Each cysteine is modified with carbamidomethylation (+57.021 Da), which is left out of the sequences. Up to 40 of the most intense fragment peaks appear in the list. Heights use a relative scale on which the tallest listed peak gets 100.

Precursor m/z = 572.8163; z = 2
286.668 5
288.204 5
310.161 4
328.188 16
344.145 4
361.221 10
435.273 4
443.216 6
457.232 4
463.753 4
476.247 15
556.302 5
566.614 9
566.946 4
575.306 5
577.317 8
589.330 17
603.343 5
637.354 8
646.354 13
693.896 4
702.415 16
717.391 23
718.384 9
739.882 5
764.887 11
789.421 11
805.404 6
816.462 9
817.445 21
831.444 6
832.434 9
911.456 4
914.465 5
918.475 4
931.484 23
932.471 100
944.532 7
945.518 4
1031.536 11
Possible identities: {"LVDDLLDVSR": 0.99}
Modifications: none | Molecular formula: C49H85N13O18 | Calculated monoisotopic mass: 1143.6136 Da | Share of listed intensity explained: 52% | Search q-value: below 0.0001
Assigned peaks: 361.221 y3+; 476.247 y4+; 589.330 y5+; 702.415 y6+; 817.445 y7+; 932.471 y8+; 1031.536 y9+; 328.188 b3+; 443.216 b4+; 556.302 b5+; 914.465 y8-H2O+; 344.145 int DDL; 457.232 int DDLL
Looks chimeric with: VLDVASALEAR [z=2] - 646.354 y6+; 717.391 y7+; 816.462 y8+; 931.484 y9+

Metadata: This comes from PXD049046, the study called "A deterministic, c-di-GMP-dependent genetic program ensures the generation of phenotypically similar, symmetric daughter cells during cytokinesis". Sample origin: Myxococcus xanthus. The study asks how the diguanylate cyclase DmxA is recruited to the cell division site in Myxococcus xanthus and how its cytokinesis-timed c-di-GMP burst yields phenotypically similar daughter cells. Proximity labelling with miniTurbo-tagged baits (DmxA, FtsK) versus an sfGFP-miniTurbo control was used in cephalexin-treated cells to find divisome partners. Recorded for this sample: material: cells; treatment: biotin 100 µM and cephalexin 35 µg/ml; time: 4 h; medium: 1% CTT liquid medium; extract: streptavidin enrichment of biotinylated proteins, on-bead tryptic digest. The digestion used trypsin. Acquisition: HCD on Orbitrap Exploris 480.